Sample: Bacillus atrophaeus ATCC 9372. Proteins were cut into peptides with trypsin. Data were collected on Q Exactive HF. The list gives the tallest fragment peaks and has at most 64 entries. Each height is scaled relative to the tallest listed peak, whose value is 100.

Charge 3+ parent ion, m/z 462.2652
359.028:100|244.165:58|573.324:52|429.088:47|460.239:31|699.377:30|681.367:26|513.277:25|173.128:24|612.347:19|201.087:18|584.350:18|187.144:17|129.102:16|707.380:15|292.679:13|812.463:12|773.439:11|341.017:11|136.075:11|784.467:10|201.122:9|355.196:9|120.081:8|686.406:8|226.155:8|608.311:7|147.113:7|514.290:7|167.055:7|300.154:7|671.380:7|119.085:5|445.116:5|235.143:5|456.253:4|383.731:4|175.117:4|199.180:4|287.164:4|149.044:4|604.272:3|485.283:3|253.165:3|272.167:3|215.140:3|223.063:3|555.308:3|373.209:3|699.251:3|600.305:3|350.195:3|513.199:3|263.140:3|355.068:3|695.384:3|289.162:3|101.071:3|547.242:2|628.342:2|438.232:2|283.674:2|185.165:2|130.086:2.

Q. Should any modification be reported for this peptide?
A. The answer is no.

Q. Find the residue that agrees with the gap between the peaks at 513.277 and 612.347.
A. The step is 99.070; valine (V) has residue mass 99.068 and matches it.

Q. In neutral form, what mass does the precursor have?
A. It is 1383.774 Da, since (m/z − 1.00728) × 3 gives that value.

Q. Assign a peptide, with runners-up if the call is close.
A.
1) LRGEGVSILSEPK | 0.99

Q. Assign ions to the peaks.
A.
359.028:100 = none|244.165:58 = y2+|573.324:52 = y5+|429.088:47 = none|460.239:31 = y4+|699.377:30 = b7+|681.367:26 = b7-H2O+|513.277:25 = b5+|173.128:24 = internal SI-CO|612.347:19 = b6+|201.087:18 = none|584.350:18 = a6+|187.144:17 = none|129.102:16 = y1-H2O+|707.380:15 = none|292.679:13 = none|812.463:12 = b8+|773.439:11 = y7+|341.017:11 = none|136.075:11 = none|784.467:10 = a8+|201.122:9 = internal SI|355.196:9 = y3-H2O+|120.081:8 = none|686.406:8 = y6+|226.155:8 = y2-H2O+|608.311:7 = none|147.113:7 = y1+|514.290:7 = none|167.055:7 = none|300.154:7 = none|671.380:7 = a7+|119.085:5 = none|445.116:5 = none|235.143:5 = none|456.253:4 = b4+|383.731:4 = none|175.117:4 = none|199.180:4 = none|287.164:4 = y5++|149.044:4 = none|604.272:3 = none|485.283:3 = a5+|253.165:3 = b2-NH3+|272.167:3 = none|215.140:3 = none|223.063:3 = none|555.308:3 = y5-H2O+|373.209:3 = y3+|699.251:3 = none|600.305:3 = none|350.195:3 = b7++|513.199:3 = none|263.140:3 = none|355.068:3 = none|695.384:3 = none|289.162:3 = none|101.071:3 = none|547.242:2 = none|628.342:2 = none|438.232:2 = none|283.674:2 = none|185.165:2 = none|130.086:2 = y1-NH3+.

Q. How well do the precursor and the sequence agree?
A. Since the calculated m/z is 462.2647, the error works out to +1.1 ppm.

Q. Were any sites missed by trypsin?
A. Uncut after R2; total 1.

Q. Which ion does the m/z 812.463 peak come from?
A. For m/z 812.463, the assignment is b8+: the first 8 residues (LRGEGVSI), charge 1+.

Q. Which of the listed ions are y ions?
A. y1, y2, y3, y4, y5, y6 and y7.